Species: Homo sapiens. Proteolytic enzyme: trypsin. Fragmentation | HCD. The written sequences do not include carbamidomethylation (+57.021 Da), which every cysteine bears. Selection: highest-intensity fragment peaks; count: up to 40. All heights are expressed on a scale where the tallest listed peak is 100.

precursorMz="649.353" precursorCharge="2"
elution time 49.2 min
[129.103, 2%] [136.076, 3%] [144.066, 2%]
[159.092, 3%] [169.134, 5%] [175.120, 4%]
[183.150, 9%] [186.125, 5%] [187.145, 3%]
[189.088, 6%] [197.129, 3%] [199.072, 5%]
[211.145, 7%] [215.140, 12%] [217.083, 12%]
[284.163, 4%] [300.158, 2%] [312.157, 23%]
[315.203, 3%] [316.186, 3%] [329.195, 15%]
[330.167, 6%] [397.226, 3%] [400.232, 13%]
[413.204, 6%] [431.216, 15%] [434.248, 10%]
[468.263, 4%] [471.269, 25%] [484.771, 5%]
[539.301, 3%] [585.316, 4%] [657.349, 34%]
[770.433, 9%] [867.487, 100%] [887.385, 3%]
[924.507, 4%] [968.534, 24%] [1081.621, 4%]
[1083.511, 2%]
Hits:
* DTITPLWAAPGR, probability 0.99
Chemical formula: C59H92N16O17 | Protein: C-Jun-amino-terminal kinase-interacting protein 2 (MAPK8IP2, Q13387) | Order taken from the database: D1-T2, P10-G11
What each peak is: 159.09 (Imm-W); 175.12 (y1+); 183.15 (internal PL-CO); 187.15 (internal TI-CO); 189.09 (a2+); 197.13 (internal TI-H2O); 199.07 (b2-H2O+); 211.15 (internal PL); 215.14 (internal TI); 217.08 (b2+); 312.16 (b3-H2O+); 316.19 (internal TIT); 329.20 (y3+); 330.17 (b3+); 397.23 (internal PLW); 400.23 (y4+); 413.20 (b4-H2O+); 431.22 (b4+); 434.25 (y8++); 468.26 (internal PLWA); 471.27 (y5+); 484.77 (y9++); 539.30 (internal PLWAA); 657.35 (y6+); 770.43 (y7+); 867.49 (y8+); 968.53 (y9+); 1081.62 (y10+)